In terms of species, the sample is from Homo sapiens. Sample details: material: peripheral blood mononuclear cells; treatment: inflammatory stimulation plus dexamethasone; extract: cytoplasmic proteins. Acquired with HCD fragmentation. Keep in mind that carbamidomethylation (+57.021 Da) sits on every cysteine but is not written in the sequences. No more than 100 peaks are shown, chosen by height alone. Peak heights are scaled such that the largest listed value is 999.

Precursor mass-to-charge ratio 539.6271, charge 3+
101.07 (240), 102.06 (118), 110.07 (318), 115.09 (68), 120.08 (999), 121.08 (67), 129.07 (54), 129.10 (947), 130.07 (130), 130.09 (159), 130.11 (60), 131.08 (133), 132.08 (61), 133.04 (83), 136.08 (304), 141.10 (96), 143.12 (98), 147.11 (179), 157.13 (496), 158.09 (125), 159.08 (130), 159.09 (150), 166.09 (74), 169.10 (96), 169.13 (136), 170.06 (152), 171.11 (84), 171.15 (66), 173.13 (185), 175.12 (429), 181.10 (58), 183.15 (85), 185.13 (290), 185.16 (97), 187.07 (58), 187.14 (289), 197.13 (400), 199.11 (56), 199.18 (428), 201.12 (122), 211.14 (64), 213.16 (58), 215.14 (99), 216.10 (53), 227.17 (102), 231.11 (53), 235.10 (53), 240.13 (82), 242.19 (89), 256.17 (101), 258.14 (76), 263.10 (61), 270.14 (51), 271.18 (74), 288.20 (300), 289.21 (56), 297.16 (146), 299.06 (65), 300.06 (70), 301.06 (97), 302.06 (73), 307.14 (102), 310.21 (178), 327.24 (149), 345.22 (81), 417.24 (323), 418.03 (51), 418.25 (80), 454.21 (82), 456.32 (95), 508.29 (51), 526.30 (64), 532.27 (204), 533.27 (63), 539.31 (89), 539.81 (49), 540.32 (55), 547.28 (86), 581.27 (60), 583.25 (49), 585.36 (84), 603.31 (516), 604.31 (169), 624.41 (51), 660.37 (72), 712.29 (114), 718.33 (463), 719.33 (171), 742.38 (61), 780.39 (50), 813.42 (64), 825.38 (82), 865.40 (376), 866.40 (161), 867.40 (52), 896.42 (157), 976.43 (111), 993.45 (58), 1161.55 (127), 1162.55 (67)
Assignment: LLKTPAQFDADELR
Certainty: firm, 99%
Mods: none; Calculated monoisotopic mass: 1615.8570 Da; Mass error: +1.5 ppm; Cleavages seen: 10 of 13; Protein match: Annexin A1 (ANXA1, P04083); Location: 111-124; Species: Homo sapiens; Measured neutral mass: 1615.859 Da; Order not shown by the fragments: K3-T4, P5-A6
Fragment ions: 120.08: imm(F); 603.31: y5; 718.33: y6; 175.12: y1; 199.18: a2; 865.40: y7; 417.24: y3; 288.20: y2; 101.07: imm(Q); 532.27: y4; 719.33: y6 isotope; 604.31: y5 isotope; 866.40: y7 isotope; 297.16: int PAQ; 169.13: b3-H2O++; 1161.55: y10; 158.09: y1-NH3; 102.06: imm(E); 976.43: y8-NH3; 227.17: b2; 456.32: b4; 418.25: y3 isotope; 271.18: y2-NH3; 121.08: imm(F) isotope; 1162.55: y10 isotope; 533.27: y4 isotope; 581.27: y10++; 993.45: y8; 289.21: y2 isotope; 867.40: y7 2nd isotope; 270.14: int TPA; 624.41: b6